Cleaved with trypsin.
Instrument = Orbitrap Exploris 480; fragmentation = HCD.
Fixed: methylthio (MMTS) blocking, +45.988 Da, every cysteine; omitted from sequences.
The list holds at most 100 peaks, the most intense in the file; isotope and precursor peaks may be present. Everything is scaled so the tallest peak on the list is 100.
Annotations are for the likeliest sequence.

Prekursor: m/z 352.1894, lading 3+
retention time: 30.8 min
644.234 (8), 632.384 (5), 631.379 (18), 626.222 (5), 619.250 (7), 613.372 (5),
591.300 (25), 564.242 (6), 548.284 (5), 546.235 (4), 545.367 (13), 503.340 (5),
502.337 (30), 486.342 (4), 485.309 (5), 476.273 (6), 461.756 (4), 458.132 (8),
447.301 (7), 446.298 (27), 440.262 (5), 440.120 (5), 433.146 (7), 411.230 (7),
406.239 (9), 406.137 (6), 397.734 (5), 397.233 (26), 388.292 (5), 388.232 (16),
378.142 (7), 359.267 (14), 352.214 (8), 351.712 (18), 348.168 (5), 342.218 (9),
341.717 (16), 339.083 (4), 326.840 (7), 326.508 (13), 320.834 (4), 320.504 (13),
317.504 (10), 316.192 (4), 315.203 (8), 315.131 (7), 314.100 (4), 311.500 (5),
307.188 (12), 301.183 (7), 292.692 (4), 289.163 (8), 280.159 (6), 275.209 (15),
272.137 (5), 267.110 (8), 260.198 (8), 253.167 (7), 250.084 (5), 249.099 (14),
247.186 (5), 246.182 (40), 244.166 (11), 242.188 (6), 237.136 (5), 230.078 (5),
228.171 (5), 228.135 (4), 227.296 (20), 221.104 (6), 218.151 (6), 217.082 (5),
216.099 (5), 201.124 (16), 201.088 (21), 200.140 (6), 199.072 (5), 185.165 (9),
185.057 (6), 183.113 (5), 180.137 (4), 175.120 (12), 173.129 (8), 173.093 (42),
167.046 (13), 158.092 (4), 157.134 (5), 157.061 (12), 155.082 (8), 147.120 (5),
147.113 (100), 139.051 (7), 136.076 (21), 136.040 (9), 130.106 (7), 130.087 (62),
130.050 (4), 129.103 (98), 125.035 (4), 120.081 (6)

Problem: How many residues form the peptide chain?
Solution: 9 amino acid residues.

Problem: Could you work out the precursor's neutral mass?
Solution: Using (m/z − 1.00728) × 3, the mass is 1053.546 Da.

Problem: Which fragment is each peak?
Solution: 147.113: y1 +K | 246.182: y2 +V | 359.267: y3 +L | 180.137: y3^2 | 446.298: y4 +S | 545.367: y5 +V | 341.717: y6^2 +H | 406.239: y7^2 +E | 129.103: y1-H2O | 130.087: y1-NH3 | 228.171: y2-H2O | 397.233: y7-H2O^2 | 461.756: y8-H2O^2 | 216.099: a2 | 130.106: y1-H2O M+1 | 247.186: y2 M+1 | 342.218: y6^2 M+1 | 397.734: y7-H2O^2 M+1 | 447.301: y4 M+1

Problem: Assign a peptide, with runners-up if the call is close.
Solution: NEEHVSLVK [99%]

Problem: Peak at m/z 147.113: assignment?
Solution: The m/z 147.113 peak is y1, meaning the last residue (K), charge 1+.